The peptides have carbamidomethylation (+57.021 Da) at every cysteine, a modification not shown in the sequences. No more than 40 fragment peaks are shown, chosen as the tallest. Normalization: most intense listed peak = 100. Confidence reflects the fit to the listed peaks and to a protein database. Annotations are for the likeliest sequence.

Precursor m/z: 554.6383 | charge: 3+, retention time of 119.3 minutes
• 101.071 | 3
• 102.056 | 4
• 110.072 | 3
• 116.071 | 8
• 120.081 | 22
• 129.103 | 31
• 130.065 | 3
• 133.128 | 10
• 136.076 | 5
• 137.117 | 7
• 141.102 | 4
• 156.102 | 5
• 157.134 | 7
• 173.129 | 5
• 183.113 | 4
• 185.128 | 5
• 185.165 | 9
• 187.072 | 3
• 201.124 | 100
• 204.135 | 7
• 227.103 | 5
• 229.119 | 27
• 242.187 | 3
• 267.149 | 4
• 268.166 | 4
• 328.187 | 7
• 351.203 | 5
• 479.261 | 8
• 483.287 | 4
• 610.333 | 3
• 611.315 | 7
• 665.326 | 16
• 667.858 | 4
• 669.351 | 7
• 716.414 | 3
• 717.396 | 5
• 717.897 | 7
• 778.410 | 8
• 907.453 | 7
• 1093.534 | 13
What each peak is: {"imm(E)": 102.056, "imm(F)": 120.081, "y1-H2O": 129.103, "int(GE)": 187.072, "a2": 201.124, "y2": 204.135, "b2": 229.119, "int(LK)": 242.187, "b3": 328.187, "y3": 351.203, "y5": 479.261, "y11(2+)": 611.315, "y7": 665.326, "y12(2+)": 667.858, "y13(2+)": 717.396, "y13(2+) M+1": 717.897, "y8": 778.410, "y9": 907.453, "y10": 1093.534}
Leading candidate: DIVLKWELGEGAFGK [99%]
Intensity explained: 72%; Cleavages seen: 10 of 14; Protein: High affinity nerve growth factor receptor (NTRK1, P04629); Protein's organism: Homo sapiens; Residues the ladder does not order: D1-I2, G9-E10, G11-A12, G14-K15

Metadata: Taxon: Homo sapiens. Sample conditions: strain: SH-SY5Y; material: cells; genotype: tetracycline-inducible TrkA expression, induced; treatment: NGF, unstimulated control (SILAC mix); method: Q Exactive, triple SILAC labelling; extract: TrkA interactome pull-down; silac time points: 0, 5, 10 min. Peptides were generated by digestion with trypsin. Fragmentation type: HCD.